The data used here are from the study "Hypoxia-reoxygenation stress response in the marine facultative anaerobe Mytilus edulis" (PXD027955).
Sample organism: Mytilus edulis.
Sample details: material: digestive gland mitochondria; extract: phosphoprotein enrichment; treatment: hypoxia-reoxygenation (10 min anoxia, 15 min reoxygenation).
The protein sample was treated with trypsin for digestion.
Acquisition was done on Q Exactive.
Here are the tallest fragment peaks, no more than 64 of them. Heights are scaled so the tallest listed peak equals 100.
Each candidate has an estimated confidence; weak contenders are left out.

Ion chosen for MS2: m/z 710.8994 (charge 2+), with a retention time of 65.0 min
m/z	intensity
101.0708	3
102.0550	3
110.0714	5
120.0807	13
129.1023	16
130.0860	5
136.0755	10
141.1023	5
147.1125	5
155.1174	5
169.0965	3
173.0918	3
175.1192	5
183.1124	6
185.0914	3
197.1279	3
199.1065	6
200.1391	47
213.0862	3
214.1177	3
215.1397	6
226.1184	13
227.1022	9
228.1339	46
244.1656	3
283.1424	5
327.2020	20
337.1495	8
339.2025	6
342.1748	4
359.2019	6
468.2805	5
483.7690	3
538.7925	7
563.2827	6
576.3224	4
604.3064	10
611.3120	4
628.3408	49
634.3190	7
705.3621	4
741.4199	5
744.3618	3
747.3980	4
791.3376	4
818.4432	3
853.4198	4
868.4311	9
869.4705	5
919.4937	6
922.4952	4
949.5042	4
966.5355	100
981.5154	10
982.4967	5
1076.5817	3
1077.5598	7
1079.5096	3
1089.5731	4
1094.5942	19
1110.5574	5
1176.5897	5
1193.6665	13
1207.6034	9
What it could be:
1) NIVQPQIPATPSR (prob. 0.99)
Modifications: none | Calculated mass: 1419.7834 Da | Precursor mass error: +0.6 ppm | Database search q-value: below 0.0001 | Taxon: Mytilus edulis
Explained peaks:
101.0708	3	immonium Q
102.0550	3	unknown
110.0714	5	unknown
120.0807	13	unknown
129.1023	16	unknown
130.0860	5	unknown
136.0755	10	unknown
141.1023	5	int(PA-CO)
147.1125	5	unknown
155.1174	5	unknown
169.0965	3	int(PA)
173.0918	3	int(AT)
175.1192	5	y1
183.1124	6	unknown
185.0914	3	int(PS)
197.1279	3	unknown
199.1065	6	int(TP)
200.1391	47	a2
213.0862	3	unknown
214.1177	3	unknown
215.1397	6	unknown
226.1184	13	int(QP)
227.1022	9	unknown
228.1339	46	b2
244.1656	3	unknown
283.1424	5	unknown
327.2020	20	b3
337.1495	8	unknown
339.2025	6	int(PQI)
342.1748	4	y3-NH3
359.2019	6	y3
468.2805	5	unknown
483.7690	3	y9^2
538.7925	7	y10-H2O^2
563.2827	6	unknown
576.3224	4	unknown
604.3064	10	unknown
611.3120	4	y6-NH3
628.3408	49	y6
634.3190	7	unknown
705.3621	4	unknown
741.4199	5	y7
744.3618	3	unknown
747.3980	4	unknown
791.3376	4	unknown
818.4432	3	unknown
853.4198	4	unknown
868.4311	9	unknown
869.4705	5	y8
919.4937	6	unknown
922.4952	4	unknown
949.5042	4	y9-NH3
966.5355	100	y9
981.5154	10	unknown
982.4967	5	unknown
1076.5817	3	y10-H2O
1077.5598	7	y10-NH3
1079.5096	3	unknown
1089.5731	4	unknown
1094.5942	19	y10
1110.5574	5	unknown
1176.5897	5	unknown
1193.6665	13	y11
1207.6034	9	unknown